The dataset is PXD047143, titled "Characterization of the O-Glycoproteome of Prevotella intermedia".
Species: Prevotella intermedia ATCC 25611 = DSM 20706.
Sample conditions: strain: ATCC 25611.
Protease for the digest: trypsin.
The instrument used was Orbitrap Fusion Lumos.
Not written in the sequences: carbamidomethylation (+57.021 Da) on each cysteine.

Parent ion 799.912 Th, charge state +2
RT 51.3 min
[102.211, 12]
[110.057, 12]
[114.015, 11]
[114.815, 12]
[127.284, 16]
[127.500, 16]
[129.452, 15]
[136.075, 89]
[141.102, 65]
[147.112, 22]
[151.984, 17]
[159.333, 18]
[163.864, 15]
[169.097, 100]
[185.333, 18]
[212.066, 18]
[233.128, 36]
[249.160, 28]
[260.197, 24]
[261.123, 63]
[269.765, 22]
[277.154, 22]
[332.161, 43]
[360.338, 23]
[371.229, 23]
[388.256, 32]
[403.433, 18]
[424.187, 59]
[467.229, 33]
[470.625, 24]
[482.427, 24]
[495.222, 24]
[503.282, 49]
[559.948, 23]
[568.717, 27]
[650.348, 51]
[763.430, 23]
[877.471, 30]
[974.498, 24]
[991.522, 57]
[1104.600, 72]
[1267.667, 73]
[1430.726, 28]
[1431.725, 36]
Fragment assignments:
147.112 y_1
260.197 y_2
388.256 y_3
503.282 y_4
650.348 y_5
763.430 y_6
877.471 y_7
991.522 y_8
1104.600 y_9
1267.667 y_10
1430.726 y_11
169.097 b_2
332.161 b_3
495.222 b_4
371.229 y_3-17
974.498 y_8-17
141.102 a_2
467.229 a_4
233.128 internal PY-28
249.160 internal YL-28
261.123 internal PY
277.154 internal YL
424.187 internal PYY
136.075 imm Y
1431.725 y_11+i
Candidates:
1) APYYLNNIFDQLK [99%]
Mods: none
Theoretical neutral mass: 1597.8140 Da
Matched intensity: 76%
Bonds covered: 11 of 12
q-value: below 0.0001
Source protein: Uncharacterized protein (CUB97_09340, A0A2M8MB08)
Position in protein: 856-868
Order not fixed by the main ion series: A1-P2